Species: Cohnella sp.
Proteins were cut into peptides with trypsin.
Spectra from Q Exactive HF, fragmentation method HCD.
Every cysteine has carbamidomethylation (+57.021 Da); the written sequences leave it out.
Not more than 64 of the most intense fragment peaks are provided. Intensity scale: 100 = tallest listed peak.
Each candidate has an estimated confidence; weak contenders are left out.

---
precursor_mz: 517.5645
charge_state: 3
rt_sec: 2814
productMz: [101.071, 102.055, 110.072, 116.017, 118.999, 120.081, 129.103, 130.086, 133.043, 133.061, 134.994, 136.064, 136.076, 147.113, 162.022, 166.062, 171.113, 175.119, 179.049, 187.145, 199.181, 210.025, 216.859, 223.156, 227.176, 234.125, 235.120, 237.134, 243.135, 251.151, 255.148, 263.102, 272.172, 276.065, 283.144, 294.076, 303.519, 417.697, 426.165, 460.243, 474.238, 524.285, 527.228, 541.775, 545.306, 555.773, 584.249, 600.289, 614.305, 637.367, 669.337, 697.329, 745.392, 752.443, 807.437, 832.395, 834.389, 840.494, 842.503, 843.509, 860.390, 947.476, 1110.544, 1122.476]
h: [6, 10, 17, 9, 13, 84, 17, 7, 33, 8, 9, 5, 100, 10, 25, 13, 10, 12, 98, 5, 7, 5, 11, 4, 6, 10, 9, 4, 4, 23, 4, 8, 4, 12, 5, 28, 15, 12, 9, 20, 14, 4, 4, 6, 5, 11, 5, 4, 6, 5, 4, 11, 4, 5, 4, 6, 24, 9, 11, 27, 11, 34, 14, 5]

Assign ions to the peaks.
y1 179.049, y2 294.076, b2 251.151, b4^2 243.135, b5 614.305, b7 834.389, b7^2 417.697, b8 947.476, b8^2 474.238, b9 1110.544, b9^2 555.773, y2-H2O 276.065, a2 223.156, internal-GL 171.113, internal-HP 235.120, internal-FD 263.102, internal-YFD 426.165, internal-PHEY 527.228, internal-PHEYG 584.249, internal-PHEYGL 697.329, imm E 102.055, imm H 110.072, imm F 120.081, imm C(cam) 133.043, imm Y 136.076

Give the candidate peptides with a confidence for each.
IHPHEYGLYFDC
P(correct): 0.99

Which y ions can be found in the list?
y1 and y2.

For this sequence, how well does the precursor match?
The theoretical m/z is 517.5626, which gives an error of +3.7 ppm.

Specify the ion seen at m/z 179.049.
The ion observed at m/z 179.049 is y1. It represents the last residue (C), charge 1+.